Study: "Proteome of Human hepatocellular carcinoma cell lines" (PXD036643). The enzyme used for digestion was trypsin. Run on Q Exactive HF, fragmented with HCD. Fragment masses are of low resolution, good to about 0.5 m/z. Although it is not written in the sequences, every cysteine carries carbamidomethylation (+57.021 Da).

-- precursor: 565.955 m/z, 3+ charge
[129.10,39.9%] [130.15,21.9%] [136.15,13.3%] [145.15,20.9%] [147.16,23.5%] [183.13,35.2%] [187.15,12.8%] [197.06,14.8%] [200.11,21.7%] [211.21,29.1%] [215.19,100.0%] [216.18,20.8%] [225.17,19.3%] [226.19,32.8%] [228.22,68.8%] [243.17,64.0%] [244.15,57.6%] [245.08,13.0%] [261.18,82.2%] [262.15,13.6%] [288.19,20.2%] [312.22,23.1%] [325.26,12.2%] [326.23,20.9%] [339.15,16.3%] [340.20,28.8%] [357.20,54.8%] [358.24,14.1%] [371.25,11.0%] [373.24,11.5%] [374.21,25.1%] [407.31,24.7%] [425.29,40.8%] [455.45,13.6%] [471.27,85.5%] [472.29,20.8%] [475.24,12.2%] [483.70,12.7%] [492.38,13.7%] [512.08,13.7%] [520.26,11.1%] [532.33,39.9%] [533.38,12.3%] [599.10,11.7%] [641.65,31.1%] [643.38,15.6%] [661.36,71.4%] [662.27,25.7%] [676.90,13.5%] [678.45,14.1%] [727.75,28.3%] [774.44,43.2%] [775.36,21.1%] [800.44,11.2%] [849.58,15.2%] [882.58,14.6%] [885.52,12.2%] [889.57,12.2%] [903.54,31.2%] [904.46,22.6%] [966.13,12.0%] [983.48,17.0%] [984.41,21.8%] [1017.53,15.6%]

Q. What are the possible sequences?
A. LETADETSHLQPLNK
Probability correct: 0.99

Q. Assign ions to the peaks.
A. 215.19 -> a(2); 471.27 -> y(4); 261.18 -> y(2); 243.17 -> b(2); 357.20 -> y(3)-NH3 or y(6)^2+; 425.29 -> y(7)^2+; 129.10 -> y(1)-H2O; 641.65 -> y(11)^2+; 374.21 -> y(3); 147.16 -> y(1); 984.41 -> b(9); 326.23 -> b(3)-H2O; 472.29 -> y(4) isotope; 225.17 -> b(2)-H2O; 849.58 -> y(7); 676.90 -> y(12)^2+; 483.70 -> b(9)-H2O^2+

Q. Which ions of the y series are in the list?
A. y1, y2, y3, y4, y7, y11 and y12.

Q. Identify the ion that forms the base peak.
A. You are looking at a(2) at m/z 215.19, which corresponds to the first 2 residues (LE), charge 1+, minus CO.

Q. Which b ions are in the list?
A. b2 and b9.

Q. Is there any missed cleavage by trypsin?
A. Zero missed sites.